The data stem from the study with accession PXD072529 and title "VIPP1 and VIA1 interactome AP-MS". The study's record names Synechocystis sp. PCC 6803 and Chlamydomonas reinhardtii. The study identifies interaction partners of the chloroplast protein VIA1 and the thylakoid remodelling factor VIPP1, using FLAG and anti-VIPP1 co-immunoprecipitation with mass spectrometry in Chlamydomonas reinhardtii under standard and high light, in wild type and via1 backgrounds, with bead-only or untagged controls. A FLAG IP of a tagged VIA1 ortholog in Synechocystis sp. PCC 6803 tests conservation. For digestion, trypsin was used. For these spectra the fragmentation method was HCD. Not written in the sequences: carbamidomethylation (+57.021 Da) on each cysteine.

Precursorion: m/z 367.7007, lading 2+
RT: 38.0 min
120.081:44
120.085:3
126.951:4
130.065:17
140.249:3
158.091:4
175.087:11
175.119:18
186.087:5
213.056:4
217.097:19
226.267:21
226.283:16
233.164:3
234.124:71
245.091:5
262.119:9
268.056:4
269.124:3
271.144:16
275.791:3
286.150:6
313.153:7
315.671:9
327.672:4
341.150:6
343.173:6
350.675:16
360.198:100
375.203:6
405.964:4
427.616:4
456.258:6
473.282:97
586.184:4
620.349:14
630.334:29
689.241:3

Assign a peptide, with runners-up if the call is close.
1. GGFLQGR: probable

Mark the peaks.
175.12 = y(1), 360.20 = y(3), 473.28 = y(4), 620.35 = y(5), 262.12 = b(3), 375.20 = b(4), 158.09 = y(1)-NH3, 343.17 = y(3)-NH3, 456.26 = y(4)-NH3, 234.12 = a(3), 186.09 = int QG, 120.08 = immonium F

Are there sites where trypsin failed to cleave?
Zero.

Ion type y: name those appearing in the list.
y1, y3, y4 and y5.

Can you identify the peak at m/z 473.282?
That's y(4) at m/z 473.282, in other words the last 4 residues (LQGR), charge 1+.

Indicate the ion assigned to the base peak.
Identity of m/z 360.198: y(3) - the last 3 residues (QGR), charge 1+.